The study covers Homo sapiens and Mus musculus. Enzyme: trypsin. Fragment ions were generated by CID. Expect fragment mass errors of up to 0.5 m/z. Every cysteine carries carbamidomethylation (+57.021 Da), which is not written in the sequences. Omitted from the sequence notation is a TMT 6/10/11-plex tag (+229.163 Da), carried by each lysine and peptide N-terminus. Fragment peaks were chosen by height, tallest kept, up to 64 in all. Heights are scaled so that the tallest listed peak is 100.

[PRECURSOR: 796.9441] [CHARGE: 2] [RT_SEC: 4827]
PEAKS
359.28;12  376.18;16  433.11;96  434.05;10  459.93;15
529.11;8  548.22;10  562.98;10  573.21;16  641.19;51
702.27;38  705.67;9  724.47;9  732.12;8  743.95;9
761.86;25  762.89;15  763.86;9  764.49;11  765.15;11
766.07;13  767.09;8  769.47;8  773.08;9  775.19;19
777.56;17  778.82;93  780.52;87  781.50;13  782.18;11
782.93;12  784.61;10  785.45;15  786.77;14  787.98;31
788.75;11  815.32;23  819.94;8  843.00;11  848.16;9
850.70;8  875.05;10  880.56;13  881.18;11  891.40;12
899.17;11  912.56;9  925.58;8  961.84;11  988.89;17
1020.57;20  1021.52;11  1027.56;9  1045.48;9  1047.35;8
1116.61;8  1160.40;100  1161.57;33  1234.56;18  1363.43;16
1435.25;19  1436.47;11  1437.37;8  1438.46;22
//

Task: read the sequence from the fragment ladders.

Precursor m/z = 796.9441, charge = 2+, neutral mass = 1591.874 Da.

With water plus a proton (19.018) as the starting point, the y ladder from the C-terminus reads:
y1 376.18: +357.16 = K(+229.16)
y2 433.11: +56.93 = G
y3 548.22: +115.11 = D
y? 891.40: +343.18 = an unread stretch
y? 1020.57: +129.17 = E
y? 1234.56: +213.99 = tentatively D + V, or L/I + T, order unknown
Final y -> MH+: 358.32 = E with the terminal +229.16

Starting from a proton (1.007), the b series reads from the N-terminus:
b2 459.93: +458.92 = tentatively D + D, or E + T, or M + V, after taking off the terminal +229.16, order unknown
b3 573.21: +113.28 = L/I
b4 702.27: +129.06 = E
b5 815.32: +113.05 = L/I
b7 1045.48: +230.16 = tentatively D + D, or E + T, or M + V, order unknown
b8 1160.40: +114.92 = D
From the final b ion to the full peptide (MH+, water subtracted): 414.47 = tentatively G + K(+229.16), order unknown

Between the cleavages of b 459.93 and y 1234.56, by the precursor mass: 100.60 = T

Reading, N- to C-terminus: ETLEL(230.16 Da)DGK (unresolved stretches are given as masses). Each L may be isoleucine.

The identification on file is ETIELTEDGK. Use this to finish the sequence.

- TE: calculated 230.090, observed 230.16
The whole peptide comes to 1591.871 Da, against 1591.874 measured.

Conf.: 0.99
Peak identities: 376.18 (y1); 433.11 (y2); 548.22 (y3); 891.40 (y6); 1020.57 (y7); 1234.56 (y9); 459.93 (b2); 573.21 (b3); 702.27 (b4); 815.32 (b5); 1045.48 (b7); 1160.40 (b8); 1116.61 (y8-NH3); 1027.56 (b7-H2O); 359.28 (b1 or y1-NH3); 787.98 (prec-H2O²⁺); 434.05 (y2 iso1); 1021.52 (y7 iso1); 1161.57 (b8 iso1)